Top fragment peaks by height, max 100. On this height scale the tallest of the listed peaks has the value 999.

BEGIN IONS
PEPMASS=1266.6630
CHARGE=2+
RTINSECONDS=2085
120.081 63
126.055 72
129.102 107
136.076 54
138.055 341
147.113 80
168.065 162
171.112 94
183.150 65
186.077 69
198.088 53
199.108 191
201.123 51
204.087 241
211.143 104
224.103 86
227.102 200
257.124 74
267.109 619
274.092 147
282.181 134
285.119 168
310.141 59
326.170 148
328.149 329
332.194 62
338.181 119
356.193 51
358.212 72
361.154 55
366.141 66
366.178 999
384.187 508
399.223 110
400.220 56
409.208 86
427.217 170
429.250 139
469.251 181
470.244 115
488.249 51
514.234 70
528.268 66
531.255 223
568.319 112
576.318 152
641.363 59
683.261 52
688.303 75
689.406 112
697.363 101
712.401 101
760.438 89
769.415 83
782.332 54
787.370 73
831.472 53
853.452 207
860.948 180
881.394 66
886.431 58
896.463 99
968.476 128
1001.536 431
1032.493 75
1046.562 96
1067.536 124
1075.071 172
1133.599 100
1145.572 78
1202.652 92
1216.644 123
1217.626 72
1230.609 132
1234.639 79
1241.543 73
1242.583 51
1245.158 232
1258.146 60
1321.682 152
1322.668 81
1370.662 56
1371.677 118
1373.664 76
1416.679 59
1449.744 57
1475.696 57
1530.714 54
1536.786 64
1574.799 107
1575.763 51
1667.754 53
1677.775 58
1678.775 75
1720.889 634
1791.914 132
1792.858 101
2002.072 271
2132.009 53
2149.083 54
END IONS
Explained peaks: y1 +K = 147.11 | y5 = 576.32 | y6 +L = 689.41 | y7 +A = 760.44 | y8 +A = 831.47 | y11 +GGT = 1046.56 | y12 +S = 1133.60 | y13 +T = 1234.64 | y14 +S = 1321.68 | y16 +SK = 1536.79 | y18 +PS = 1720.89 | y18^2 = 860.95 | y19 +A = 1791.91 | y19^2 = 896.46 | y21 +PL = 2002.07 | y21^2 = 1001.54 | y22^2 +F = 1075.07 | y25^2 +PSV = 1216.64 | b2 +(+43.01)-GP = 198.09 | b3 +S = 285.12 | b4 +V = 384.19 | b5 +F = 531.26 | y1-H2O = 129.10 | y13-NH3 = 1217.63 | b3-H2O = 267.11 | b4-H2O = 366.18 | a3 = 257.12 | a4 = 356.19 | precursor-NH3^2 = 1258.15 | internal-LG = 171.11 | internal-PL-CO = 183.15 | internal-PL = 211.14 | internal-PLA = 282.18 | internal-FPL = 358.21 | internal-PSSK = 400.22 | internal-FPLA = 429.25 | internal-PSVFPL = 641.36 | F immonium = 120.08
Suggested sequence: (+43.01)-GPSVFPLAPSSKSTSGGTAALGC(+57.02)LVK, 90%
Modifications: carbamylation on the N-terminus and carbamidomethylation on C23
Monoisotopic mass: 2531.3054 Da
Intensity explained: 51%
Observed mass: 2531.311 Da
Residues the ladder does not order: P6-L7, P9-S10, S11-K12, G16-T18, G22-V25

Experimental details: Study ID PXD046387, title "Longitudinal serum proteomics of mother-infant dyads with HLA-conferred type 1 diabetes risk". The sample comes from Homo sapiens. Serum proteomes were profiled longitudinally in mother-infant dyads with HLA-conferred type 1 diabetes susceptibility, where infants were weaned to extensively hydrolyzed or regular infant formula. Maternal samples were taken in pregnancy, at delivery and postpartum, and infant samples from cord blood onward, to study feeding effects, dyad correlations and perinatal and age-related changes. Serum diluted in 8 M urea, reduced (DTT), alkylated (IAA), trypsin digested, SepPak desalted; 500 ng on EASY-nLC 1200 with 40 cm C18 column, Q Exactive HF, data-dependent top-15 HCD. Experimental condition: material: serum; clinical group: HLA-conferred type 1 diabetes risk. Cleaved with trypsin. Precursors were fragmented using HCD; instrument: Q Exactive HF.